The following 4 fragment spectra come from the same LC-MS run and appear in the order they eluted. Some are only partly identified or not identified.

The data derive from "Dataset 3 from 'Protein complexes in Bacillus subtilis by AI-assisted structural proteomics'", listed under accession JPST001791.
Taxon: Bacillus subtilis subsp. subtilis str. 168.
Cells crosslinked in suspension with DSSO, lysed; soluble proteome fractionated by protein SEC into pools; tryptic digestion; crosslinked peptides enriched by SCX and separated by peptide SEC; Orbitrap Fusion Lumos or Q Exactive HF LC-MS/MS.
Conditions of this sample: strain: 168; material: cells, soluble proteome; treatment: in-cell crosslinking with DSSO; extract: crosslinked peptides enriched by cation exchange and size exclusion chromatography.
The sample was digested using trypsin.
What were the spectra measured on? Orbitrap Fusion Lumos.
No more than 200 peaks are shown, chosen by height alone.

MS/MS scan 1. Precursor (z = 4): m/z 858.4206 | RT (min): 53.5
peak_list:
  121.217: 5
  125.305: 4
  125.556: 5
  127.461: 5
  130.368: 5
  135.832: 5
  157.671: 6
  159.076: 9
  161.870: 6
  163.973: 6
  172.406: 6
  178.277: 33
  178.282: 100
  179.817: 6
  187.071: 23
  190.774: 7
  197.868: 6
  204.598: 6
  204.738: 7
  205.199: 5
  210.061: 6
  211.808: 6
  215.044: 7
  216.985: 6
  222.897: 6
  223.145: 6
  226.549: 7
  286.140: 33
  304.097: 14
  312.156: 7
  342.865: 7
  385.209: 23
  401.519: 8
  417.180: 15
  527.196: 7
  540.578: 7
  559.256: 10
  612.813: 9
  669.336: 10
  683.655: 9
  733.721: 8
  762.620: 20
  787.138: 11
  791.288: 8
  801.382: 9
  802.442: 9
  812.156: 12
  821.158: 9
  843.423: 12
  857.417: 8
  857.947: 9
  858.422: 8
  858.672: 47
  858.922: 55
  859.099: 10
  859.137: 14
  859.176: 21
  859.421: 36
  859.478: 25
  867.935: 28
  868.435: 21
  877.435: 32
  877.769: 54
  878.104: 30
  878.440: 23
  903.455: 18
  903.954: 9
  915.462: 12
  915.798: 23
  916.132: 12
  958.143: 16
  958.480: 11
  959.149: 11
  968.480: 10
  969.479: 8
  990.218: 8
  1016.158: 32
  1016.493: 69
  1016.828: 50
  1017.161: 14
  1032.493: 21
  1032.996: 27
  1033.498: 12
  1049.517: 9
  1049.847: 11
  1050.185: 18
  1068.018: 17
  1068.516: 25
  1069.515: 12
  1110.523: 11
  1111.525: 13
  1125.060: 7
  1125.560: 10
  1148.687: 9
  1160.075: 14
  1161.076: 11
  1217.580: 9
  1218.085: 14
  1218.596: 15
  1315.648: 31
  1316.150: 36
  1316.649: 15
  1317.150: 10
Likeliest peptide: GEVVC[+71.0371]ELPVDALAEEAPVYHKPSQEPAYYR
Estimated confidence: 90%
Source protein: Phosphoribosylformylglycinamidine synthase subunit PurL (purL, P12042)
Species: Bacillus subtilis
Marked peaks:
y5: 669.336
y9: 1110.523
y14²⁺: 867.935
y15²⁺: 903.455
y17²⁺: 1032.493
y18²⁺: 1068.018
y20²⁺: 1160.075
y21²⁺: 1217.580
y23²⁺: 1315.648
y23³⁺: 877.435
y25³⁺: 958.143
y26³⁺: 1016.158
y27⁴⁺: 787.138
b2: 187.071
b3: 286.140
b4: 385.209
b5: 559.256
b7: 801.382
a2: 159.076
precursor⁴⁺: 858.422
int PVD: 312.156
int C[+71.0371]EL: 417.180
y14²⁺ iso1: 868.435
y23³⁺ iso1: 877.769
y23³⁺ iso2: 878.104
y23³⁺ iso3: 878.440
y15²⁺ iso1: 903.954
y25³⁺ iso1: 958.480
y26³⁺ iso1: 1016.493
y26³⁺ iso2: 1016.828
y26³⁺ iso3: 1017.161
y17²⁺ iso1: 1032.996
y17²⁺ iso2: 1033.498
y18²⁺ iso1: 1068.516
y9 iso1: 1111.525
y21²⁺ iso1: 1218.085
y21²⁺ iso2: 1218.596
y23²⁺ iso1: 1316.150
y23²⁺ iso2: 1316.649
y23²⁺ iso3: 1317.150

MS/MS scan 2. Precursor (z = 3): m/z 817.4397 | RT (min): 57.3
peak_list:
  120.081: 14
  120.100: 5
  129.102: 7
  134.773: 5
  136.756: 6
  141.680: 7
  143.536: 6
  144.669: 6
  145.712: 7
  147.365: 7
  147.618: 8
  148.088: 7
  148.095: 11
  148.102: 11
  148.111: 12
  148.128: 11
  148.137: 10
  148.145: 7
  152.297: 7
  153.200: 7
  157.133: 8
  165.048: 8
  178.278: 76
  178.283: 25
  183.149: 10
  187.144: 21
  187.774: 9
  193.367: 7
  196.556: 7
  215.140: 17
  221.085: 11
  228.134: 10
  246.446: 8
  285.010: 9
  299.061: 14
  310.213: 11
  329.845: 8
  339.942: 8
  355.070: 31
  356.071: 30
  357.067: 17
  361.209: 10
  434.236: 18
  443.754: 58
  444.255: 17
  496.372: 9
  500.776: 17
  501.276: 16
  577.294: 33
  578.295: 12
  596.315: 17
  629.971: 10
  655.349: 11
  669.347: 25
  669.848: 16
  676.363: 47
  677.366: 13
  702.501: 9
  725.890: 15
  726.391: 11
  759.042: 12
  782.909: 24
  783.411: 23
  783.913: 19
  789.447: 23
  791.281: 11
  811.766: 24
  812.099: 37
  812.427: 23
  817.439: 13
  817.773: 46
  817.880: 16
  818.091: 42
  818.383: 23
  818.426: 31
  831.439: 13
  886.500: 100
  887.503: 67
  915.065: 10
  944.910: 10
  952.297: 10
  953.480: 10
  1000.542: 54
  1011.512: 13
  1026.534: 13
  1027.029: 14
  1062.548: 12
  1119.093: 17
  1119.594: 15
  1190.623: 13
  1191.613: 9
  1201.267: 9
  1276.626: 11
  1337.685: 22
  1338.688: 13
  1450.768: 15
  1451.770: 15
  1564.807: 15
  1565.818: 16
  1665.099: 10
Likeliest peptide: DM[+15.9949]IIVNLKGILTPAEYVVC[+71.0371]GSK
Estimated confidence: 60%
Marked peaks:
y12: 1337.685
y12²⁺: 669.347
y13: 1450.768
y13²⁺: 725.890
b9: 1000.542
b9²⁺: 500.776
y1-H2O: 129.102
precursor-NH3³⁺: 811.766
precursor³⁺: 817.439
b9²⁺ iso1: 501.276
y12²⁺ iso1: 669.848
y13²⁺ iso1: 726.391
precursor-NH3³⁺ iso1: 812.099
precursor-NH3³⁺ iso2: 812.427
y12 iso1: 1338.688
y13 iso1: 1451.770

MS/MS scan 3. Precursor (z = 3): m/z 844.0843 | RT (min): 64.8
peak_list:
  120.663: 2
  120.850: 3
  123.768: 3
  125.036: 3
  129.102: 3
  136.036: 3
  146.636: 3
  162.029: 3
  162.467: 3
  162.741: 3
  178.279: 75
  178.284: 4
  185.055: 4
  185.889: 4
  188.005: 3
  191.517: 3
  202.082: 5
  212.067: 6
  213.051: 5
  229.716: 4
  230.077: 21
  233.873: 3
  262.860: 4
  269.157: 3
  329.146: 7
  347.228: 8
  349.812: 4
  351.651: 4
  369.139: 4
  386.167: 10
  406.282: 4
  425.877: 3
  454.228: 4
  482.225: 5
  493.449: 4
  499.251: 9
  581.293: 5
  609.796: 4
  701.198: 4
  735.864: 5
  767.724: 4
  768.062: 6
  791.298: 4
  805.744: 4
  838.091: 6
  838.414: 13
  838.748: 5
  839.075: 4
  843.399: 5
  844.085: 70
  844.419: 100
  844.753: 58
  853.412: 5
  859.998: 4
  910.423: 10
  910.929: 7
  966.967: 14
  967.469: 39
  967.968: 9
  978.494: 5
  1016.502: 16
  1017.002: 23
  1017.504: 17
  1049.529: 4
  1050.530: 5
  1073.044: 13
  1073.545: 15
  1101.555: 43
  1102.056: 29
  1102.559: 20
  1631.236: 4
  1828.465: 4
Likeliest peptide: DNVGLVLDSFHFHAMGSNIESLK
Estimated confidence: 90%
Error: -0.4 ppm
Bonds covered: 11 of 22
Source protein: Inosose isomerase (iolI, P42419)
Species: Bacillus subtilis
Order not fixed by the main ion series: D8-F10, H11-H13, M15-E20, S21-K23
Marked peaks:
y3: 347.228
y9: 978.494
y10: 1049.529
y13²⁺: 735.864
y16²⁺: 910.423
y17²⁺: 966.967
y18²⁺: 1016.502
y19²⁺: 1073.044
y20²⁺: 1101.555
y21³⁺: 767.724
y22³⁺: 805.744
b2: 230.077
b3: 329.146
b4: 386.167
b5: 499.251
y1-H2O: 129.102
b2-H2O: 212.067
b2-NH3: 213.051
b4-NH3: 369.139
b5-NH3: 482.225
b6-NH3: 581.293
a2: 202.082
precursor-NH3³⁺: 838.414
precursor³⁺: 844.085
y21³⁺ iso1: 768.062
precursor-NH3³⁺ iso1: 838.748
precursor-NH3³⁺ iso2: 839.075
precursor³⁺ iso1: 844.419
precursor³⁺ iso2: 844.753
y16²⁺ iso1: 910.929
y18²⁺ iso1: 1017.002
y18²⁺ iso2: 1017.504
y10 iso1: 1050.530
y19²⁺ iso1: 1073.545
y20²⁺ iso1: 1102.056
y20²⁺ iso2: 1102.559

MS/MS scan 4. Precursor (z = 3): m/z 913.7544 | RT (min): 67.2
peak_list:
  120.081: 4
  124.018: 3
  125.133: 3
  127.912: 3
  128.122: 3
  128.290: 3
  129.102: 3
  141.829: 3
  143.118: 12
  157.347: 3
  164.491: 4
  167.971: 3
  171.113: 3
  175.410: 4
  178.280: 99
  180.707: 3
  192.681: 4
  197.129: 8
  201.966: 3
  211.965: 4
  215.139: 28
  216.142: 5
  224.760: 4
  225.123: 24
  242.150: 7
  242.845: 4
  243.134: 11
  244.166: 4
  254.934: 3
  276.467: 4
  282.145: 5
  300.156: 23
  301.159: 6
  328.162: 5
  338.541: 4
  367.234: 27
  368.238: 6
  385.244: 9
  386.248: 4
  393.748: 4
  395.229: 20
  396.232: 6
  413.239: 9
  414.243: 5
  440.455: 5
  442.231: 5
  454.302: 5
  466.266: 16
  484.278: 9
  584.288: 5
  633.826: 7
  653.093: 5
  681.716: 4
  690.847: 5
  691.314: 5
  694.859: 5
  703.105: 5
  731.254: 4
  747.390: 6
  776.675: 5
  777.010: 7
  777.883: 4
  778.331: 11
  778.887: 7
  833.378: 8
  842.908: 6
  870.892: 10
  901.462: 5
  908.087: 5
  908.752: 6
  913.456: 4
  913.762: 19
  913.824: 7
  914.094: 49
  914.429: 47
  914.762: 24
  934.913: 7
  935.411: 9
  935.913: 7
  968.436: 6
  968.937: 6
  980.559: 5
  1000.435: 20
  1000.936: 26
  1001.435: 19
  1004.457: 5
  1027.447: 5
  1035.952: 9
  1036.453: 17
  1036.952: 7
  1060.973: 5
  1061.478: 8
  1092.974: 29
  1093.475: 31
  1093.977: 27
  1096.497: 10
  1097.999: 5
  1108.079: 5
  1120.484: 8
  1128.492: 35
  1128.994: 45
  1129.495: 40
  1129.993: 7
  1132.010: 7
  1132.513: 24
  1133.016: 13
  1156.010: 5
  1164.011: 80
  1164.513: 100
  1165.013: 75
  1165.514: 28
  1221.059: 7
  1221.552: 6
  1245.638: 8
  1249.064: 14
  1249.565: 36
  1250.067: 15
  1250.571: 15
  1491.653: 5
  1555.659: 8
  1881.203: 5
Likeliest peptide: ELGIAANAMEALC[+71.0371]DQKDEM[+15.9949]EMIAR
Estimated confidence: 70%
Lower-ranked matches: ELGIAANAMEALC[+71.0371]DQKDEMEM[+15.9949]IAR (20%)
The site of the modification is ambiguous.
Source protein: Glutamine--fructose-6-phosphate aminotransferase [isomerizing] (glmS, P0CI73)
Species: Bacillus subtilis
Marked peaks for the leading candidate:
y11²⁺: 691.314
y12: 1555.659
y12²⁺: 778.331
y15²⁺: 934.913
y16²⁺: 1000.435
y17²⁺: 1035.952
y18²⁺: 1092.974
y19²⁺: 1128.492
y20²⁺: 1164.011
y22²⁺: 1249.064
b2: 243.134
b3: 300.156
b4: 413.239
b5: 484.278
b19²⁺: 1060.973
y10-NH3: 1249.565
y12-CH4SO: 1491.653
y16-CH4SO²⁺: 968.436
y17-NH3²⁺: 1027.447
y19-CH4SO²⁺: 1096.497
y20-CH4SO²⁺: 1132.010
b2-H2O: 225.123
b3-H2O: 282.145
b4-H2O: 395.229
b5-H2O: 466.266
a2: 215.139
a4: 385.244
precursor-NH3³⁺: 908.087
int LG-CO: 143.118
int LG: 171.113
int GIA: 242.150
int AANA: 328.162
a2 iso1: 216.142
b3 iso1: 301.159
a4 iso1: 386.248
b4-H2O iso1: 396.232
b4 iso1: 414.243
y15²⁺ iso1: 935.411
y15²⁺ iso2: 935.913
y16-CH4SO²⁺ iso1: 968.937
y16²⁺ iso1: 1000.936
y16²⁺ iso2: 1001.435
y17²⁺ iso1: 1036.453
y17²⁺ iso2: 1036.952
b19²⁺ iso1: 1061.478
y18²⁺ iso1: 1093.475
y18²⁺ iso2: 1093.977
y19²⁺ iso1: 1128.994
y19²⁺ iso2: 1129.495
y19²⁺ iso3: 1129.993
y20²⁺ iso1: 1164.513
y20²⁺ iso2: 1165.013
y20²⁺ iso3: 1165.514
y10-NH3 iso1: 1250.571